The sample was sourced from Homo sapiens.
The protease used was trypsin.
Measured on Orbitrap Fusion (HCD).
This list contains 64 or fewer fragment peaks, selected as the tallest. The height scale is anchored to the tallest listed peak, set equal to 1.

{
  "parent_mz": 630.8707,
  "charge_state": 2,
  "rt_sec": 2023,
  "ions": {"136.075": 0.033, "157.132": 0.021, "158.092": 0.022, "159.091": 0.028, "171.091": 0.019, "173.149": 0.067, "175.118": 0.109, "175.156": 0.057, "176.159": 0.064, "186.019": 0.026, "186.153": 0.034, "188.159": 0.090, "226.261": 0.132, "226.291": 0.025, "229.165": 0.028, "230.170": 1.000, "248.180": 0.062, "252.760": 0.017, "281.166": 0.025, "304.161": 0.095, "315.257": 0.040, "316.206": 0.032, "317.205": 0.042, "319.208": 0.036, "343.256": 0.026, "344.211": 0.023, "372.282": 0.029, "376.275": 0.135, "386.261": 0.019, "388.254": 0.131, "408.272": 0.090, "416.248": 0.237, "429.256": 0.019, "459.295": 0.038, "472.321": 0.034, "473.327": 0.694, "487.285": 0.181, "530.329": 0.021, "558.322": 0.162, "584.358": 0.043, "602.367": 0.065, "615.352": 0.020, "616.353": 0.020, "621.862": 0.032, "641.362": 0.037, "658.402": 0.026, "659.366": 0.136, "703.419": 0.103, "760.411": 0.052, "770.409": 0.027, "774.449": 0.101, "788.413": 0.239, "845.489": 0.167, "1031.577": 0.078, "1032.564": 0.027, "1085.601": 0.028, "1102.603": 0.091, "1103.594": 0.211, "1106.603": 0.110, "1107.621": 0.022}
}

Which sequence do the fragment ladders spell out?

The 2+ precursor at m/z 630.8707 corresponds to a neutral mass of 1259.727 Da.

Reading the y ions from the C-terminus, with water plus a proton (19.018) as the start:
y1 376.275: +357.257 = K(+229.16)
y2 473.327: +97.052 = P
y3 602.367: +129.040 = E
y4 703.419: +101.052 = T
y5 774.449: +71.030 = A
y6 845.489: +71.040 = A
Whole peptide (MH+) minus the last y ion: 415.25 = W with the terminal +229.16

For the b series, read from the N-terminus and start from a proton (1.007):
b1 416.248: +415.241 = W with the terminal +229.16
b2 487.285: +71.037 = A
b3 558.322: +71.037 = A
b4 659.366: +101.044 = T
b5 788.413: +129.047 = E
Remainder from the last b ion to MH+ minus water: 454.31 = maybe K(+229.16) + P; order not shown

Assigned peptide [TMT6plex]-WAATEPK[TMT6plex], theoretical mass 1259.728 Da.

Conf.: almost certain, 99%
Fragment matches: 159.091 -> immonium W | 230.170 -> intact tag | 376.275 -> y1 | 388.254 -> a1 | 416.248 -> b1 | 459.295 -> a2 | 473.327 -> y2 | 487.285 -> b2 | 530.329 -> a3 | 558.322 -> b3 | 584.358 -> y3-H2O | 602.367 -> y3 | 621.862 -> parent-H2O^2 | 641.362 -> b4-H2O | 659.366 -> b4 | 703.419 -> y4 | 760.411 -> a5 | 774.449 -> y5 | 788.413 -> b5 | 845.489 -> y6